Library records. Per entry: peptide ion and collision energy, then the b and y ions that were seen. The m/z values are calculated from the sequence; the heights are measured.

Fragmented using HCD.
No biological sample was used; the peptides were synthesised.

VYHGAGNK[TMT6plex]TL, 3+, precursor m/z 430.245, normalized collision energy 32
132.102 50 y1
233.150 63 y2
263.139 3 b2
350.164 8 b7^2
400.198 64 b3
457.219 12 b4
513.798 4 y8^2
528.257 13 b5
528.793 100 b8^2
579.317 14 b9^2
585.278 25 b6
590.407 15 y3
699.321 18 b7

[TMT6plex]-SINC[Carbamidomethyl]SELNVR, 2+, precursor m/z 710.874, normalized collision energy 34
175.119 100 y1
274.187 23 y2
317.202 82 b1
388.230 10 y3
430.286 47 b2
501.314 69 y4
544.329 30 b3
630.357 9 y5
704.360 28 b4
717.389 16 y6
791.392 21 b5
877.420 19 y7
920.435 90 b6
991.463 40 y8
1033.519 28 b7
1104.547 26 y9
1147.562 39 b8
1246.630 20 b9

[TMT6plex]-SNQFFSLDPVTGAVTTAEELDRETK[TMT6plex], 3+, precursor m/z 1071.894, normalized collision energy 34
317.202 9 b1
376.276 21 y1
381.737 43 y4^2
431.245 13 b2
439.251 2 y5^2
477.323 10 y2
495.793 4 y6^2
559.304 29 b3
560.314 18 y7^2
606.366 6 y3
660.354 3 y9^2
706.372 34 b4
710.878 3 y10^2
761.402 6 y11^2
762.467 15 y4
810.936 4 y12^2
846.454 4 y13^2
853.441 28 b5
874.965 8 y14^2
877.494 3 y5
925.489 11 y15^2
940.473 22 b6
975.023 2 y16^2
990.578 5 y6
1023.549 81 y17^2
1053.557 15 b7
1081.063 6 y18^2
1119.621 7 y7
1137.605 2 y19^2
1168.584 100 b8
1181.121 8 y20^2
1248.663 6 y8
1254.655 6 y21^2
1265.636 2 b9
1319.700 8 y9
1364.705 6 b10
1419.703 3 b24^2
1420.748 10 y10
1465.752 2 b11
1521.796 21 y11
1522.774 16 b12
1593.811 3 b13
1620.864 6 y12
1691.901 3 y13
1692.879 4 b14
1748.923 7 y14
1849.970 7 y15

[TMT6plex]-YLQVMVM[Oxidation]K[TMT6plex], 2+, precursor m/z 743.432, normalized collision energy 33
376.276 42 y1
393.234 100 b1
506.318 54 b2
523.311 14 y2
622.380 10 y3
634.376 67 b3
733.445 45 b4
753.420 14 y4
852.488 8 y5
864.485 26 b5
963.553 19 b6
980.547 7 y6
1093.631 5 y7
1110.589 2 b7

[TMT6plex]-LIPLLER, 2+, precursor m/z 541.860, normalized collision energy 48
175.119 100 y1
304.162 6 y2
343.254 62 b1
417.246 7 y3
456.338 96 b2
553.391 9 b3
627.382 26 y5
666.475 33 b4
740.466 10 y6

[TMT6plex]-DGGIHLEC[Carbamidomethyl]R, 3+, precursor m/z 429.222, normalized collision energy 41
175.119 34 y1
335.150 51 y2
345.197 54 b1
355.195 7 b5^2
357.671 11 y5^2
402.219 20 b2
459.240 100 b3
464.192 32 y3
471.235 2 y8^2
476.258 2 b7^2
572.324 50 b4
577.276 63 y4
709.383 2 b5
714.335 13 y5
941.462 1 y8

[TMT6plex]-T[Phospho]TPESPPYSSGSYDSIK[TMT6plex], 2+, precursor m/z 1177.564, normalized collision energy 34
376.276 72 y1
411.184 38 b1
489.360 13 y2
512.232 19 b2
576.392 100 y3
691.419 17 y4
716.862 5 y11^2
738.327 13 b4
765.388 67 y12^2
808.904 5 y13^2
825.359 13 b5
854.482 13 y5
921.952 5 y15^2
941.514 6 y6
998.536 14 y7
1085.568 21 y8
1172.600 21 y9
1335.663 7 y10
1432.716 24 y11
1529.769 72 y12
1616.801 23 y13
1842.896 19 y15
1943.944 8 y16

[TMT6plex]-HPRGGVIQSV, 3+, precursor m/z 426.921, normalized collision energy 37
118.086 30 y1
184.118 1 b1^2
205.118 34 y2
310.695 5 b3^2
367.229 20 b1
367.717 18 b5^2
417.251 100 b6^2
473.793 55 b7^2
537.822 37 b8^2
581.338 4 b9^2
734.426 3 b5
833.494 17 b6
946.578 7 b7

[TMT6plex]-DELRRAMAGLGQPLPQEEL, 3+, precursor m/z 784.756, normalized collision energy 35
132.102 14 y1
261.145 2 y2
345.197 14 b1
390.187 2 y3
450.267 1 b5^2
474.240 10 b2
518.246 1 y4
551.305 1 b7^2
586.824 1 b8^2
587.324 2 b3
615.298 39 y5
671.877 5 b10^2
700.388 26 b11^2
728.383 2 y6
764.417 100 b12^2
805.422 6 y15^2
812.943 48 b13^2
825.435 2 y7
869.485 83 b14^2
918.012 4 b15^2
940.015 2 y17^2
982.041 13 b16^2
1004.536 2 y18^2
1046.562 6 b17^2
1111.083 2 b18^2

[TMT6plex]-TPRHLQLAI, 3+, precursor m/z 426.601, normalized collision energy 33
132.102 14 y1
203.139 6 y2
331.218 1 b1
361.219 6 b4^2
417.761 15 b5^2
481.790 100 b6^2
538.332 40 b7^2
573.851 20 b8^2
584.372 1 b3

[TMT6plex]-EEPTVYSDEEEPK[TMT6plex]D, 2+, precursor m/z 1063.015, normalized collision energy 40
359.213 82 b1
488.255 74 b2
491.303 6 y2
585.308 9 b3
588.355 100 y3
686.356 29 b4
717.398 15 y4
785.424 24 b5
846.441 7 y5
948.488 11 b6
975.483 8 y6
1035.520 3 b7
1150.547 9 b8
1177.542 6 y8
1279.589 3 b9
1340.605 4 y9
1408.632 4 b10

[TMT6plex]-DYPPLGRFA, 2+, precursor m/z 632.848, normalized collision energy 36
237.123 19 y2
330.695 2 y6^2
345.197 100 b1
379.221 4 y7^2
393.224 3 y3
450.246 5 y4
508.260 75 b2
514.790 52 b7^2
563.330 2 y5
588.324 7 b8^2
605.313 16 b3
660.383 15 y6
702.366 2 b4
757.436 59 y7
815.450 16 b5
872.472 10 b6
920.499 74 y8

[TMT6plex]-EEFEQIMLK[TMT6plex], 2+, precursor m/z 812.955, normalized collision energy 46
359.213 73 b1
376.276 42 y1
488.255 100 b2
489.360 21 y2
620.400 16 y3
635.324 43 b3
733.484 6 y4
764.366 74 b4
861.543 2 y5
892.425 58 b5
990.586 1 y6
1005.509 9 b6
1136.550 2 b7